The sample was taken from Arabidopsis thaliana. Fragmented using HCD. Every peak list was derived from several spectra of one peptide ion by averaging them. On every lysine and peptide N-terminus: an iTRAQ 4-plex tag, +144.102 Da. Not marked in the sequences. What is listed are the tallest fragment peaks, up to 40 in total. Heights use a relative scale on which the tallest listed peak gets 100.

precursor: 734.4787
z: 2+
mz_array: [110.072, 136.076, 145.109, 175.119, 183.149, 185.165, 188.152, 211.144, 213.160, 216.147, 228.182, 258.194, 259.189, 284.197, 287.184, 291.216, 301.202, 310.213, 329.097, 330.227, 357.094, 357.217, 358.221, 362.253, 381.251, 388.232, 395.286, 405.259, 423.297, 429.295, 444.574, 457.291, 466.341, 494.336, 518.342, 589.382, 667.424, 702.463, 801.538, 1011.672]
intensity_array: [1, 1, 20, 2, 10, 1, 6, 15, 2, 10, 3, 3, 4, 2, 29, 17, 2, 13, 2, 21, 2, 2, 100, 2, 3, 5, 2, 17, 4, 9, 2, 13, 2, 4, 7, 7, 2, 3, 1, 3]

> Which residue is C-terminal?
Lysine, i.e. K.

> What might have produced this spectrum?
AAAVPIVIAINK (99%)

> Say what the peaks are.
- 145.109: whole tag
- 183.149: int(PI-28)
- 185.165: int(IV-28)
- 188.152: a1
- 211.144: int(PI)
- 213.160: int(IV)
- 216.147: b1
- 259.189: a2
- 284.197: int(VIA)
- 287.184: b2
- 291.216: y1
- 310.213: int(VPI)
- 330.227: a3
- 358.221: b3
- 381.251: int(AVPI)
- 388.232: y2-17
- 405.259: y2
- 423.297: int(PIVI)
- 429.295: a4
- 457.291: b4
- 494.336: int(PIVIA)
- 518.342: y3
- 589.382: y4
- 667.424: b6
- 702.463: y5
- 801.538: y6
- 1011.672: y8

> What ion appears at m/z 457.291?
Ion: b4. m/z: 457.291. Corresponds to the first 4 residues (AAAV), charge 1+.

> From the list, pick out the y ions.
y1, y2, y3, y4, y5, y6 and y8.

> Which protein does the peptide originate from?
Translation initiation factor IF-2, chloroplastic (At1g17220, Q9SHI1), residues 602 to 613.

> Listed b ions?
b1, b2, b3, b4 and b6.